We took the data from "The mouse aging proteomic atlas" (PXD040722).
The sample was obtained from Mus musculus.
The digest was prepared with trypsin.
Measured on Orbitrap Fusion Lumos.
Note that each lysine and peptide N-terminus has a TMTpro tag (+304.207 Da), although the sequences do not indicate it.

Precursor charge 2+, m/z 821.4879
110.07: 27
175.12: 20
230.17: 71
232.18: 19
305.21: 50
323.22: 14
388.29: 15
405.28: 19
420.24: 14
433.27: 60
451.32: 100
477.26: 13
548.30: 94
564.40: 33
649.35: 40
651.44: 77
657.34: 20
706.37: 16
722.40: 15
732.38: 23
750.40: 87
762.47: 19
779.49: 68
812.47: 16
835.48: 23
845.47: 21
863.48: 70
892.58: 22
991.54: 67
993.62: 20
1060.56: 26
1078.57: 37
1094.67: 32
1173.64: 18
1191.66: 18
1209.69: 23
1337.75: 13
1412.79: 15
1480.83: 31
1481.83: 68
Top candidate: QDTTIQSLK [99%]
PTMs: only the fixed ones; Chemical formula: C59[13C]14H126N14[15N]4O23; Monoisotopic mass: 1640.9594 Da; Precursor error: +1.1 ppm; Explained intensity: 74%; Cleavages seen: 8 of 8; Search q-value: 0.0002; Observed mass: 1640.961 Da; Order taken from the database: none
Interpreted peaks: 305.21 cleaved tag, 405.28 a1+, 433.27 b1+, 451.32 y1+, 548.30 b2+, 564.40 y2+, 649.35 b3+, 651.44 y3+, 722.40 a4+, 732.38 b4-H2O+, 750.40 b4+, 762.47 y4-NH3+, 779.49 y4+, 835.48 a5+, 845.47 b5-H2O+, 863.48 b5+, 892.58 y5+, 991.54 b6+, 993.62 y6+, 1060.56 b7-H2O+, 1078.57 b7+, 1094.67 y7+, 1173.64 b8-H2O+, 1191.66 b8+, 1209.69 y8+